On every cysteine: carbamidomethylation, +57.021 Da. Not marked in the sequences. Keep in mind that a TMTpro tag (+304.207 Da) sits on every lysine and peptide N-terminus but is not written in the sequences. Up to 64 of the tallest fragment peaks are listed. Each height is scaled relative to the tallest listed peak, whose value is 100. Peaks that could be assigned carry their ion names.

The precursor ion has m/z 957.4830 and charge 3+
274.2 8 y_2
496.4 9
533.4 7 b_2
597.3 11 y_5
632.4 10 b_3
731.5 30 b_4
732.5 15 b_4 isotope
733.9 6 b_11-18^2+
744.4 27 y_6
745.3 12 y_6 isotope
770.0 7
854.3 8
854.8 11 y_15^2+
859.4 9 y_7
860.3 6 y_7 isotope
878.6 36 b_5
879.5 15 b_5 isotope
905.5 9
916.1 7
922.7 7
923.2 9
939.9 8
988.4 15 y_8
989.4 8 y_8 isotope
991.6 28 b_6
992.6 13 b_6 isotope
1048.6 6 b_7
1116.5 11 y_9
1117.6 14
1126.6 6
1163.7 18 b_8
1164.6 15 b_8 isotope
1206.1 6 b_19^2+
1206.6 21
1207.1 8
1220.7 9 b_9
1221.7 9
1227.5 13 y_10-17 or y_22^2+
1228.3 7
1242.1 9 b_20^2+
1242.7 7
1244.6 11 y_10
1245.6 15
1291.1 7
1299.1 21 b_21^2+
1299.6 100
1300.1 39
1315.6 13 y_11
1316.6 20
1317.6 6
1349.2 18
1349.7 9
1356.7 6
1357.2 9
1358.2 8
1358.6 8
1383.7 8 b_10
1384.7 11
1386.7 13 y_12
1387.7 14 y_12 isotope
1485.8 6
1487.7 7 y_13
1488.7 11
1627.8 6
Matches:
1) LDVVFIGDGYTAAQQEDFHADVR	99%
Chemical formula: C122[13C]7H193N31[15N]2O41
Monoisotopic mass: 2869.4207 Da
Share of listed intensity explained: 52%
Backbone bonds with an ion: 20 of 22
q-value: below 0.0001
Organism: Streptomyces formicae
Order taken from the database: L1-D2, V22-R23

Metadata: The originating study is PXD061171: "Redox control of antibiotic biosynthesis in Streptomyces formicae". Sample source (organism): Streptomyces formicae. Proteolytic enzyme: trypsin. Fragmentation by CID; spectra measured on Orbitrap Eclipse. MS2 resolution: low (0.5 m/z tolerance).